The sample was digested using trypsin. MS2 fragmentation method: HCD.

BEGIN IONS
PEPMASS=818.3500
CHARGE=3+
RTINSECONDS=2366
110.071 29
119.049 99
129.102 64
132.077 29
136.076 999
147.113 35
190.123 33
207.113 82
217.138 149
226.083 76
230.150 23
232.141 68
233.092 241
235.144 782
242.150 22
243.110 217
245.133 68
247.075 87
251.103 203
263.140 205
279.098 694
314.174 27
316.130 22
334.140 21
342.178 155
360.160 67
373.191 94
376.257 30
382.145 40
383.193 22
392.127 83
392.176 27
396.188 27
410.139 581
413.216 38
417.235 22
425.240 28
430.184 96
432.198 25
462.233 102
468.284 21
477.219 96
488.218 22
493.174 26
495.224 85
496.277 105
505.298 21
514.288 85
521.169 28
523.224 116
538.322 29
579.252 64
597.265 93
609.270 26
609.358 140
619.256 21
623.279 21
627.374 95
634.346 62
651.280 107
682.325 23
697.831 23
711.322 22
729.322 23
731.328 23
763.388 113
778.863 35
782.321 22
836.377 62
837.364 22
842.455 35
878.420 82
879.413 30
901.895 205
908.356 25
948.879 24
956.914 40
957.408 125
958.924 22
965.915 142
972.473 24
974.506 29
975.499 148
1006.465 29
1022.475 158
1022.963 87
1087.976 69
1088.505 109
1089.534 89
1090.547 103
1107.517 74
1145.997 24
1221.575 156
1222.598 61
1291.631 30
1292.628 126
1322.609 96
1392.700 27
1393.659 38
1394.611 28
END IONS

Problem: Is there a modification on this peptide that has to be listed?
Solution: None to report.

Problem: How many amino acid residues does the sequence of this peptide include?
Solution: The peptide has 20 residues.

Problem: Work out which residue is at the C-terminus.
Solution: Lysine (K).

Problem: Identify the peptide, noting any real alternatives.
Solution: YDMLQMDYATNTQDEEETKK
Confidence in the match: 90%
Alternative assignments: none in contention

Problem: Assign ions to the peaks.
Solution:
- y1-H2O, 129.10
- immonium Y, 136.08
- y1, 147.11
- int ML-CO, 217.14
- int TK, 230.15
- int LQ, 242.15
- int ML, 245.13
- int DM, 247.08
- a2, 251.10
- b2, 279.10
- int DML, 360.16
- y6-H2O^2, 373.19
- y3, 376.26
- a3, 382.15
- b3-H2O, 392.13
- b3, 410.14
- int DMLQ, 488.22
- y8-NH3^2, 495.22
- y4, 505.30
- b4, 523.22
- y5, 634.35
- b5, 651.28
- y6, 763.39
- y13^2, 778.86
- b6, 782.32
- y14^2, 836.38
- y7, 878.42
- y15^2, 901.90
- y16-H2O^2, 956.91
- y16-NH3^2, 957.41
- y16^2, 965.92
- y8, 1006.47
- y17^2, 1022.48
- y18^2, 1087.98
- y9, 1107.52
- y10, 1221.58
- y11, 1322.61
- y12, 1393.66